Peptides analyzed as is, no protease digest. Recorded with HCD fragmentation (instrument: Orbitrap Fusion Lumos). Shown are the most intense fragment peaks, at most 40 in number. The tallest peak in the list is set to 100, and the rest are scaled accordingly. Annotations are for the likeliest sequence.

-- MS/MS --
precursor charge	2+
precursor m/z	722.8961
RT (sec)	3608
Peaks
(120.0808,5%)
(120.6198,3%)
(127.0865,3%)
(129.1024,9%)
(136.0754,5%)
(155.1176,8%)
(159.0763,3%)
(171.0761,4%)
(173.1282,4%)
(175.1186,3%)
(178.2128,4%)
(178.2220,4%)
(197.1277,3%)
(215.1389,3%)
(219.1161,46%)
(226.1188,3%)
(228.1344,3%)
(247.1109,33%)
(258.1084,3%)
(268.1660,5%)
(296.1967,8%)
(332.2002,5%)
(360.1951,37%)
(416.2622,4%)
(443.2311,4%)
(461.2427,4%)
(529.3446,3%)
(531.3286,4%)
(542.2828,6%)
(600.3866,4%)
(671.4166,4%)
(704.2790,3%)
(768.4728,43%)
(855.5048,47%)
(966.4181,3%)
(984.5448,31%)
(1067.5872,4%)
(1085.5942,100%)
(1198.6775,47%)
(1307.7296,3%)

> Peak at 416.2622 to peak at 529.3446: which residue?
The interval measures 113.0824 and matches leucine or isoleucine (L/I), residue mass 113.0841.

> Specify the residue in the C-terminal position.
Arginine [R].

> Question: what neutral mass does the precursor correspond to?
Neutral mass: 1443.778 Da; formula: (m/z − 1.00728) × 2.

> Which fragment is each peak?
175.1186 -> y1; 197.1277 -> int(IT-H2O); 215.1389 -> int(IT); 219.1161 -> a2; 247.1109 -> b2; 296.1967 -> b3-CH4SO; 332.2002 -> a3; 360.1951 -> b3; 416.2622 -> y3; 443.2311 -> b4-H2O; 461.2427 -> b4; 529.3446 -> y4; 600.3866 -> y5; 671.4166 -> y6; 768.4728 -> y7; 855.5048 -> y8; 984.5448 -> y9; 1067.5872 -> y10-H2O; 1085.5942 -> y10; 1198.6775 -> y11

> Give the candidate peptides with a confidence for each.
M[+15.9949]VITESPAALQLR 99%

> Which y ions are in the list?
y1, y3, y4, y5, y6, y7, y8, y9, y10 and y11.